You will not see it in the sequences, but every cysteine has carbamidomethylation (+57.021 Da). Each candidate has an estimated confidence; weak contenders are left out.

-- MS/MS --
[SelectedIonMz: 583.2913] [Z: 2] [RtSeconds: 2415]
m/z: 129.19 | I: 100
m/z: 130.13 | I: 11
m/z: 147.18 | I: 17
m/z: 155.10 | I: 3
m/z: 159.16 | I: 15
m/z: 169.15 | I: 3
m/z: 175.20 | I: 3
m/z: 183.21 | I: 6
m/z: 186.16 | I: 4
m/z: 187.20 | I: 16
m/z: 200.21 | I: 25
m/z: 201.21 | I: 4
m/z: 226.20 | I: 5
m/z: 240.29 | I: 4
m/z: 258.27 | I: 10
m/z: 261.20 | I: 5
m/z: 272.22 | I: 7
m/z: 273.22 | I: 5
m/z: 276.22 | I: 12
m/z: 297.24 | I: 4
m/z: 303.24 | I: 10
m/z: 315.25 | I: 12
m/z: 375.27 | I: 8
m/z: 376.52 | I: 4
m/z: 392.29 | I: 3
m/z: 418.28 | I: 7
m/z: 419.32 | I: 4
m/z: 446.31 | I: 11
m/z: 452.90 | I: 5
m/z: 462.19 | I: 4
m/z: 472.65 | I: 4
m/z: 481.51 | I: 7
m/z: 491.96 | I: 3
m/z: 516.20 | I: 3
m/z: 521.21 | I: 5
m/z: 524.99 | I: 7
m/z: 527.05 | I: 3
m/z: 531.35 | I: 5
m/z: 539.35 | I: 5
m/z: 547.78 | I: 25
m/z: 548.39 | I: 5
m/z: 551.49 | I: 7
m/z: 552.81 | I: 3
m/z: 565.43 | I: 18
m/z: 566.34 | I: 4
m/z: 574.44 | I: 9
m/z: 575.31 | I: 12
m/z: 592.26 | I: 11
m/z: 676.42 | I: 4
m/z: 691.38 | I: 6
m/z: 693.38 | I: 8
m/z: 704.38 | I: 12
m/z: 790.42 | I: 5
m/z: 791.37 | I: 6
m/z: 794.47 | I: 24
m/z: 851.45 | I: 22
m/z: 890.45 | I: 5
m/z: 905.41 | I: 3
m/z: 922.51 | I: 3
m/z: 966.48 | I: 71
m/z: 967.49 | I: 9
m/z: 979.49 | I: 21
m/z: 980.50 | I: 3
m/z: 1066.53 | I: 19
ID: AKDFEEAVEK
Probability: 0.99
Formula: C51H80N12O19; Intensity explained: 55%; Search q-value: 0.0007; Residues whose order the peaks leave open: none
Annotation:
129.19 → y1-H2O
966.48 → y8
547.78 → y9++
200.21 → b2
851.45 → y7
147.18 → y1
276.22 → y2
575.31 → y5
315.25 → b3
704.38 → y6
446.31 → y4
258.27 → y2-H2O
574.44 → precursor-H2O++
967.49 → y8 isotope
375.27 → y3
791.37 → b7
183.21 → b2-NH3
890.45 → b8
462.19 → b4
297.24 → b3-H2O

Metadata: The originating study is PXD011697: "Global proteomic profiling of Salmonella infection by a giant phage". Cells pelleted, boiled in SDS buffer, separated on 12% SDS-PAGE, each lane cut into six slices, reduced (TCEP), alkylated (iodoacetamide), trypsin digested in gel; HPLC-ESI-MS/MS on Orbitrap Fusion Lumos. Experimental condition: organism: Salmonella enterica serovar Typhimurium; material: cells; medium: M9CA medium with glucose. The proteins were cleaved with trypsin. Acquired on Orbitrap Fusion Lumos. The fragment scans are low resolution (about ±0.5 m/z).